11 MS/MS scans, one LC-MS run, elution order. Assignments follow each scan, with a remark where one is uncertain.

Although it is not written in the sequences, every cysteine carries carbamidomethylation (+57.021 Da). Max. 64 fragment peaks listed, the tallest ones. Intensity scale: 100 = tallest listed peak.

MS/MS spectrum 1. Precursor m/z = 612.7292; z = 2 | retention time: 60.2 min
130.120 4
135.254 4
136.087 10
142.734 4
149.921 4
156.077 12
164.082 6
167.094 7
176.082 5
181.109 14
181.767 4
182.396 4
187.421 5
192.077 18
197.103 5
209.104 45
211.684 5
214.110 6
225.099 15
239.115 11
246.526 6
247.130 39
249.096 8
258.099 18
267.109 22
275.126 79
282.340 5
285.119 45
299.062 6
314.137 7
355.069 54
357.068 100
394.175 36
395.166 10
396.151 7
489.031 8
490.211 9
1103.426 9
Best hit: unidentified

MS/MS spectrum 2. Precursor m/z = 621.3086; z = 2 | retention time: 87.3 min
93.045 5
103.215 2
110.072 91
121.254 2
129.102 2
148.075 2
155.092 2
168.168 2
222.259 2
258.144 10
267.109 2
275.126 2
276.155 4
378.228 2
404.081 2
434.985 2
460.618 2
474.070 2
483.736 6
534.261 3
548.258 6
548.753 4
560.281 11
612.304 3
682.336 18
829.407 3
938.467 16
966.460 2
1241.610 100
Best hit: unidentified

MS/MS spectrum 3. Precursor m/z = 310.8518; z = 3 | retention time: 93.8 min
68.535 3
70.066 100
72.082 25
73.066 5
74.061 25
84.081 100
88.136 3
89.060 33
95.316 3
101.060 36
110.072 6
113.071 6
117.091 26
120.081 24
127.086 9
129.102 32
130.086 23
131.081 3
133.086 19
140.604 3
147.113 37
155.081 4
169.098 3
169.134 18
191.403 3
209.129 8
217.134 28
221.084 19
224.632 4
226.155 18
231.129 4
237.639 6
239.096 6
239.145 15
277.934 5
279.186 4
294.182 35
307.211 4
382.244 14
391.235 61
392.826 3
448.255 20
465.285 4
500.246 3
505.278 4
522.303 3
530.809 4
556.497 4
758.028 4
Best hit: KPVGTGPFK
Posterior probability: 95%
Lower-ranked matches: none in contention
Mass error: +0.1 ppm; Stretches of unproven order: K1-P2, V3-G4
Identified fragments: K-NH3 immonium at 84.08 | P immonium at 70.07 | y3+ at 391.24 | y1+ at 147.11 | y2+ at 294.18 | y1-H2O+ at 129.10 | y1++ at 74.06 | V immonium at 72.08 | F immonium at 120.08 | y1-NH3+ at 130.09 | y4+ at 448.26 | b2+ at 226.16 | b4+ at 382.24 | GP-CO internal at 127.09 | b2-NH3+ at 209.13 | y4++ at 224.63 | b5-H2O+ at 465.29 | GP internal at 155.08 | b3-H2O+ at 307.21 | b6-H2O+ at 522.30

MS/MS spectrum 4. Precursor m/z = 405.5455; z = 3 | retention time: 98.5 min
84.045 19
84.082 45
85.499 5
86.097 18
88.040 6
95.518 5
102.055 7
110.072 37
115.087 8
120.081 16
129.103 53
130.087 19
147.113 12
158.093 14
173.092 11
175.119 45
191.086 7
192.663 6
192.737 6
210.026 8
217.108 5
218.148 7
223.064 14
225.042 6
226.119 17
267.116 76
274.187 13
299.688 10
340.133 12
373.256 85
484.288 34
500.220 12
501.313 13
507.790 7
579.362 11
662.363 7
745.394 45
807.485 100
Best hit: no peptide assigned

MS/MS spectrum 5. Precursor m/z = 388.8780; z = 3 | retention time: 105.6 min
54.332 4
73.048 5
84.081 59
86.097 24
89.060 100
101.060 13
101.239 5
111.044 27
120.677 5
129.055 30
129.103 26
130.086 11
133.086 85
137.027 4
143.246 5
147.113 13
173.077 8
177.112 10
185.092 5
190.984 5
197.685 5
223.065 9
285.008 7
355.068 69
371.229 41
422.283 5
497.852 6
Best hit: unknown

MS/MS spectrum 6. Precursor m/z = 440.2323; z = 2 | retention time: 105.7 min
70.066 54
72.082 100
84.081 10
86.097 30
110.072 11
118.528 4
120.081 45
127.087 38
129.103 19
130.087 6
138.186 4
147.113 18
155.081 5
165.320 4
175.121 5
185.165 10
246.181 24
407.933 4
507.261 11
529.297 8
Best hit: unidentified

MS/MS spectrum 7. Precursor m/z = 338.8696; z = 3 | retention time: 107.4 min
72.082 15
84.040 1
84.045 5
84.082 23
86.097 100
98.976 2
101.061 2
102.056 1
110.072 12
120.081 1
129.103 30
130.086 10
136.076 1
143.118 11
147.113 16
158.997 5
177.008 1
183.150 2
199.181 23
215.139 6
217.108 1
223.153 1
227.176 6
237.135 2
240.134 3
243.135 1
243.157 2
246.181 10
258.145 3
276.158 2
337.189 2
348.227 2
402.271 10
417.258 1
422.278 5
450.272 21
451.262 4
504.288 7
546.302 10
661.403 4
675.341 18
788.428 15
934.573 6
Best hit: ILLEENRK
Posterior probability: 98%
Lower-ranked matches: none in contention
Mass error: +0.0 ppm; Stretches of unproven order: N6-R7
Identified fragments: L/I immonium at 86.10 | y1-H2O+ at 129.10 | K-NH3 immonium at 84.08 | a2+ at 199.18 | y5+ at 675.34 | y1+ at 147.11 | y6+ at 788.43 | y1-NH3+ at 130.09 | y4+ at 546.30 | LE-CO internal at 215.14 | b2+ at 227.18 | E-H2O immonium at 84.05 | y7++ at 451.26 | E immonium at 102.06 | y3+ at 417.26 | LE internal at 243.14

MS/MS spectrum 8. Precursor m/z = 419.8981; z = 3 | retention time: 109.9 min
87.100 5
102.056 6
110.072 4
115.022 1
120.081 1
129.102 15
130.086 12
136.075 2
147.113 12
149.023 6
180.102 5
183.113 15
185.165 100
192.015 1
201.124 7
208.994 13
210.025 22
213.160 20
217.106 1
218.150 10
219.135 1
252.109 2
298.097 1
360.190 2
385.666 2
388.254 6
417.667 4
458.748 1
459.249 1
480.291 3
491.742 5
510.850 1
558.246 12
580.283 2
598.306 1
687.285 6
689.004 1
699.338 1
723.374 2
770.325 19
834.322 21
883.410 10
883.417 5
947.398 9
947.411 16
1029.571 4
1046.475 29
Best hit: EVLRENEGIAK
Posterior probability: 90%
Lower-ranked matches: none in contention
Mass error: +0.0 ppm; Protein: Protein translocase subunit SecD (secD, O26074); Stretches of unproven order: E1-V2, R4-E7, G8-I9
Identified fragments: y1-H2O+ at 129.10 | y1+ at 147.11 | y1-NH3+ at 130.09 | y2+ at 218.15 | a2+ at 201.12 | a1+ at 102.06 | y4+ at 388.25 | y9+ at 1029.57 | b4-H2O+ at 480.29 | b6-H2O+ at 723.37 | y8++ M+1 at 459.25 | y8++ at 458.75

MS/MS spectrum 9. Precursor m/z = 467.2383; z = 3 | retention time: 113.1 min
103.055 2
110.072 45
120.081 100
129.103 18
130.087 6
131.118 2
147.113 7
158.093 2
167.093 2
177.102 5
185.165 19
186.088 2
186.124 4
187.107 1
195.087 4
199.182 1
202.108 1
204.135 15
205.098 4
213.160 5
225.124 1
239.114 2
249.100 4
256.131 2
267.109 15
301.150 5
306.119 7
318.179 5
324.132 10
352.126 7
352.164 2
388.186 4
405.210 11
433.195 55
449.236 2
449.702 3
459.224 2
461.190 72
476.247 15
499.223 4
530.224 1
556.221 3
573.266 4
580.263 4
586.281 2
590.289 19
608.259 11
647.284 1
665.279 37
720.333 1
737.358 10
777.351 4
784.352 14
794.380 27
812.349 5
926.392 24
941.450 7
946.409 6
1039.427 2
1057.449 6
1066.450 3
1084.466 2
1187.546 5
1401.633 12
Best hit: VIIQDNMHSNTK
Posterior probability: 90%
Lower-ranked matches: none in contention
Mass error: +0.4 ppm; Stretches of unproven order: V1-I2, I3-Q4, D5-H8, S9-T11
Identified fragments: H immonium at 110.07 | a2+ at 185.17 | y1-H2O+ at 129.10 | y1+ at 147.11 | y8+ at 946.41 | y1-NH3+ at 130.09 | y9-NH3+ at 1057.45 | y10+ at 1187.55 | b2+ at 213.16 | y4+ at 449.24 | y4++ at 225.12

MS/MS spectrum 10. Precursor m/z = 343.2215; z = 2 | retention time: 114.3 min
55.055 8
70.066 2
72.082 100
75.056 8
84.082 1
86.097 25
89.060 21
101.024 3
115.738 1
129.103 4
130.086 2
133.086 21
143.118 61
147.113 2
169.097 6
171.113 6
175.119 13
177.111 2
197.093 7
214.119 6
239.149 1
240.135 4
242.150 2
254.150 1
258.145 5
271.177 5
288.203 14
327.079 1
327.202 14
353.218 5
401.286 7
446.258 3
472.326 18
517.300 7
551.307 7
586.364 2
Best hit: GIGGILR
Posterior probability: 30%
Lower-ranked matches: none in contention
Identified fragments: a2+ at 143.12 | L/I immonium at 86.10 | y2+ at 288.20 | y1+ at 175.12 | y3+ at 401.29 | b2+ at 171.11 | y2-NH3+ at 271.18

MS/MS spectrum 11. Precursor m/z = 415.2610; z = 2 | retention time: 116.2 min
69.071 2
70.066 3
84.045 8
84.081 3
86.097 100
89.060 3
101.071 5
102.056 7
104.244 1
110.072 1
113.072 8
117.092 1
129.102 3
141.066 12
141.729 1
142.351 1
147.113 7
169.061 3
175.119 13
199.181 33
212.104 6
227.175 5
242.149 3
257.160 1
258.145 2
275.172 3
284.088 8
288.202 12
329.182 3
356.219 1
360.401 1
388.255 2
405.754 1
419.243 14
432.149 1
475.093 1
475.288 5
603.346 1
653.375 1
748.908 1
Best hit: ILQSLQK
Posterior probability: 75%
Lower-ranked matches: ILQSIQK [10%]
These differ only by I and L, which have the same mass.
Identified fragments, assuming the first: L/I immonium at 86.10 | a2+ at 199.18 | Q-NH3 immonium at 84.05 | y1+ at 147.11 | Q immonium at 101.07 | y4+ at 475.29 | b2+ at 227.18 | LQ internal at 242.15 | y2+ at 275.17 | LQS internal at 329.18 | y1-H2O+ at 129.10 | K-NH3 immonium at 84.08 | y2-NH3+ at 258.15 | y3+ at 388.26 | y2-H2O+ at 257.16 | y5+ at 603.35

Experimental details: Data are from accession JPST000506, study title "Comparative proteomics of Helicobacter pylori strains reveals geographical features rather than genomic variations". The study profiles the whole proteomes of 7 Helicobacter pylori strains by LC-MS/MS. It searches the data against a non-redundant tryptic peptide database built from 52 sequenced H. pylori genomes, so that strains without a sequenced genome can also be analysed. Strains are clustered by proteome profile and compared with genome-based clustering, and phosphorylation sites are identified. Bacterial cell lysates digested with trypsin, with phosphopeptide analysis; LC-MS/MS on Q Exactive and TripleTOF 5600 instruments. Conditions of this sample: organism: Helicobacter pylori. Digestion: trypsin.